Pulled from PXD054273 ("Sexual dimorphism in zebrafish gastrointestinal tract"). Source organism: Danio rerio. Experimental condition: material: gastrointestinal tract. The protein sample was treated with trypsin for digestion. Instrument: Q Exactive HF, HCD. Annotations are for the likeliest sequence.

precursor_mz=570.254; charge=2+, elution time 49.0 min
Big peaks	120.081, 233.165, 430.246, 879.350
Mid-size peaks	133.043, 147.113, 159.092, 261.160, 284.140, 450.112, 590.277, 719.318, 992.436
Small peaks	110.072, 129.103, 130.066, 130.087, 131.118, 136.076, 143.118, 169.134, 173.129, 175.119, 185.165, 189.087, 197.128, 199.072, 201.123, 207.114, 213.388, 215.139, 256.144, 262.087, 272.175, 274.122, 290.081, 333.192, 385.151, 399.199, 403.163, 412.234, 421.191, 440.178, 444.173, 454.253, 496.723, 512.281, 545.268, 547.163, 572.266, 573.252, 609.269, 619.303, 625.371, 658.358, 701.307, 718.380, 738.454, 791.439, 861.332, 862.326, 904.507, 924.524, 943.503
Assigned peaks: 147.113: y1 | 333.192: y2 | 430.246: y3 | 590.277: y4 | 719.318: y5 | 879.350: y6 | 440.178: y6²⁺ | 992.436: y7 | 496.723: y7²⁺ | 261.160: b2 | 421.191: b3 | 129.103: y1-H2O | 130.087: y1-NH3 | 412.234: y3-H2O | 572.266: y4-H2O | 573.252: y4-NH3 | 701.307: y5-H2O | 861.332: y6-H2O | 862.326: y6-NH3 | 233.165: a2 | 256.144: internal PW-CO | 262.087: internal C[Carbamidomethyl]E-CO | 274.122: internal LC[Carbamidomethyl] | 284.140: internal PW | 290.081: internal C[Carbamidomethyl]E | 444.173: internal C[Carbamidomethyl]PW | 450.112: internal C[Carbamidomethyl]EC[Carbamidomethyl] | 547.163: internal C[Carbamidomethyl]EC[Carbamidomethyl]P | 120.081: imm. F | 133.043: imm. C(cam) | 159.092: imm. W
Putative peptide: FLC[Carbamidomethyl]EC[Carbamidomethyl]PWK
P(correct): 99%
Modifications: carbamidomethylation on C3 and carbamidomethylation on C5
Formula: C52H74N12O13S2
Calculated mass: 1138.4940 Da
Share of listed intensity explained: 84%
Bonds covered: 7 of 7
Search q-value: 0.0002
From protein: Pyruvate carboxylase (pcxa, A0A0R4IFJ4)
Neutral mass: 1138.493 Da
Likely co-fragmented peptide: DTWLIIHDK (2+), giving 399.199: y3 | 403.163: b3 | 512.281: y4 | 625.371: y5 | 738.454: y6